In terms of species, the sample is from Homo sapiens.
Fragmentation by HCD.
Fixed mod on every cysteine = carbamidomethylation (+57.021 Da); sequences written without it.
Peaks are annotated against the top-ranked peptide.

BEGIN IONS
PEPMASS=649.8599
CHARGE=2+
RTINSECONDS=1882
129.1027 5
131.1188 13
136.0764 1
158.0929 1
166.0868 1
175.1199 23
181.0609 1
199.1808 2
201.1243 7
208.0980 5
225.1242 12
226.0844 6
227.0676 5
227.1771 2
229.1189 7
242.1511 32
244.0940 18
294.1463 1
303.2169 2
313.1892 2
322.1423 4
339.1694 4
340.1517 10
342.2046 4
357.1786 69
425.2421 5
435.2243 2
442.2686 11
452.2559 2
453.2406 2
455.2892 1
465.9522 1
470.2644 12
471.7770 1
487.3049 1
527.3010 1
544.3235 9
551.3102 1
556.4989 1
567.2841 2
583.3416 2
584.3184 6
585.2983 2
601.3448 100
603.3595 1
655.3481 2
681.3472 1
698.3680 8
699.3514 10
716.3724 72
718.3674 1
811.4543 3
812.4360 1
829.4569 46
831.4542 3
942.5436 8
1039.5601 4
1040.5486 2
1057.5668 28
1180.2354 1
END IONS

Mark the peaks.
175.1199 (y1 +R), 303.2169 (y2 +K), 487.3049 (y4 +PS), 544.3235 (y5 +G), 601.3448 (y6 +G), 716.3724 (y7 +N[+0.9840]), 829.4569 (y8 +L), 942.5436 (y9 +I), 471.7770 (y9 2+), 1057.5668 (y10 +D), 242.1511 (b2 +IQ), 357.1786 (b3 +D), 470.2644 (b4 +I), 583.3416 (b5 +L), 698.3680 (b6 +N[+0.9840]), 158.0929 (y1-NH3), 527.3010 (y5-NH3), 584.3184 (y6-NH3), 699.3514 (y7-NH3), 811.4543 (y8-H2O), 812.4360 (y8-NH3), 1039.5601 (y10-H2O), 1040.5486 (y10-NH3), 225.1242 (b2-NH3), 339.1694 (b3-H2O), 340.1517 (b3-NH3), 452.2559 (b4-H2O), 453.2406 (b4-NH3), 681.3472 (b6-NH3), 442.2686 (a4), 199.1808 (int. IL-CO), 201.1243 (int. DI-CO), 227.1771 (int. IL), 229.1189 (int. DI), 244.0940 (int. QD), 313.1892 (int. PSK), 342.2046 (int. DIL)

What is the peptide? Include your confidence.
IQDILN[+0.9840]GGPSKR (high)

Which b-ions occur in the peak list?
b2, b3, b4, b5 and b6.

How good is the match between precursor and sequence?
The expected m/z is 649.8568, making the error +4.8 ppm.

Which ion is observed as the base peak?
Peak at m/z 601.3448, assigned y6: the last 6 residues (GGPSKR), charge 1+.

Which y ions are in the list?
y1, y2, y4, y5, y6, y7, y8, y9 and y10.